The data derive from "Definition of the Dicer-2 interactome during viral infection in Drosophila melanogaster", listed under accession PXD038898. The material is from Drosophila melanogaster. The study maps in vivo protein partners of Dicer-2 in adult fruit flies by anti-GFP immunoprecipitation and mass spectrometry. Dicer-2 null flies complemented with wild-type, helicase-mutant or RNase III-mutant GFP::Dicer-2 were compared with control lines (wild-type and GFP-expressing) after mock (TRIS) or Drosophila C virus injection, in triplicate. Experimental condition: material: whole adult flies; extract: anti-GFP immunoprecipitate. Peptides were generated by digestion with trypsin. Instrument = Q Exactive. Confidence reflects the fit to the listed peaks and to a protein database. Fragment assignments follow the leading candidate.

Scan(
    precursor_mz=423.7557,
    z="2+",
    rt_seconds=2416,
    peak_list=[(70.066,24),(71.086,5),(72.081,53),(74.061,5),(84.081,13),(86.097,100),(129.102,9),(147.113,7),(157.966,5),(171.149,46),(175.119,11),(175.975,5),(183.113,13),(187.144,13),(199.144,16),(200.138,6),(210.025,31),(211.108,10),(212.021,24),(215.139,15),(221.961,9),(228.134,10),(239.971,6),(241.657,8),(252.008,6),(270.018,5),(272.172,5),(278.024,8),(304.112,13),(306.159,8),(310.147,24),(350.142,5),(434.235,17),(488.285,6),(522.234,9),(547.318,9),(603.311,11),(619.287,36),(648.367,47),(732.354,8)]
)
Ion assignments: y1 +R 175.119, y4 +TGT 434.235, y5 +I 547.318, y6 +T 648.367, b2 +VV 199.144, a2 171.149, int. TI-28 187.144, int. TI 215.139, immonium V 72.081, immonium T 74.061, immonium L/I 86.097
Best candidate: VVTITGTR (confident, 99%)
PTMs: none
Calculated monoisotopic mass: 845.4971 Da
Error: -0.3 ppm
Share of listed intensity explained: 50%
Bond coverage: 4 of 7
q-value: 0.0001
Source protein: Large ribosomal subunit protein uL6 (RpL9, P50882)
Protein positions: 24-31
Species: Drosophila melanogaster
Neutral mass: 845.497 Da
Stretches of unproven order: T5-T7